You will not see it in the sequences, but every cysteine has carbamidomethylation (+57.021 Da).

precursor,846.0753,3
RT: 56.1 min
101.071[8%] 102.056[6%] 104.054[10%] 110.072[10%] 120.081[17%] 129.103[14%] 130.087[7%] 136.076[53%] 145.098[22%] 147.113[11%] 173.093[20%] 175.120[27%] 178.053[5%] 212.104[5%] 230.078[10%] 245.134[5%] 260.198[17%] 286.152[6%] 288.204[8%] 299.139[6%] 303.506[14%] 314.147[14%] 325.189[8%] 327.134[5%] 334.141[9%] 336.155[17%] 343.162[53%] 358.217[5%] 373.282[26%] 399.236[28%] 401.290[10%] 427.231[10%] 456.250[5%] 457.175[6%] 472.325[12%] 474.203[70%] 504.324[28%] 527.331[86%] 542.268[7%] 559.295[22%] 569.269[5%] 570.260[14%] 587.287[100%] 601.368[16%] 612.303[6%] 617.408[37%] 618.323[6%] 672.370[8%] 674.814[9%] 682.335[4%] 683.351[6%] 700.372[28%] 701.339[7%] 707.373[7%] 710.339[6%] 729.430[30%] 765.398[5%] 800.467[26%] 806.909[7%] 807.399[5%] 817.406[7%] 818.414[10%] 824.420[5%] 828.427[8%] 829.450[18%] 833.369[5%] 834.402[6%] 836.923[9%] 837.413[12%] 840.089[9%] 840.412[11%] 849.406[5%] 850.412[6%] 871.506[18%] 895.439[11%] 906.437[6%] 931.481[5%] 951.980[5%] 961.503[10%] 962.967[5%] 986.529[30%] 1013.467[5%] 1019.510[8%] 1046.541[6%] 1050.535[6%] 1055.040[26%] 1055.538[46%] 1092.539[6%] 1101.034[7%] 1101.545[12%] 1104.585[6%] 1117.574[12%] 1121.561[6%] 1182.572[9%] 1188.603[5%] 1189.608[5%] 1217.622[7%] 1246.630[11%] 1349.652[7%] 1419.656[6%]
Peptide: TAYYLLNHEQDAMDAAQEALIR, firm
Formula: C110H170N30O37S; Bond coverage: 17 of 21; Protein: Sigma-70 family RNA polymerase sigma factor (KB449_17110, A0ABT6TIN0); Measured neutral mass: 2535.204 Da; Order not shown by the fragments: T1-A2, H8-D11
Assignments:
136.076,imm. Y
729.430,y6
986.529,y9
175.120,y1
800.467,y7
559.295,y10^2
145.098,a2
173.093,b2
871.506,y8
336.155,b3
601.368,y5
1101.545,y19^2+i
1117.574,y10
472.325,y4
840.412,precursor-NH3^3
110.072,imm. H
401.290,y3
104.054,imm. M
674.814,b11^2
1182.572,y20^2
840.089,precursor-H2O^3
1019.510,y18^2
101.071,imm. Q
288.204,y2
1101.034,y19^2
707.373,b6-H2O
701.339,b12-H2O^2
612.303,b5
906.437,y16^2
1092.539,y19-NH3^2
102.056,imm. E
710.339,b12^2
1419.656,b12
1189.608,y11+i
849.406,y15^2
833.369,b14^2
1188.603,y11
962.967,y17^2

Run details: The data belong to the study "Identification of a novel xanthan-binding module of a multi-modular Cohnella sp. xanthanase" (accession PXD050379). Sample organism: Cohnella sp. Conditions of this sample: strain: 56 VKM B-36720; genome: JAZDQE000000000; material: culture supernatant (secretome); extract: in-gel tryptic digest. The proteins underwent trypsin digestion. Acquired on Q Exactive HF with HCD.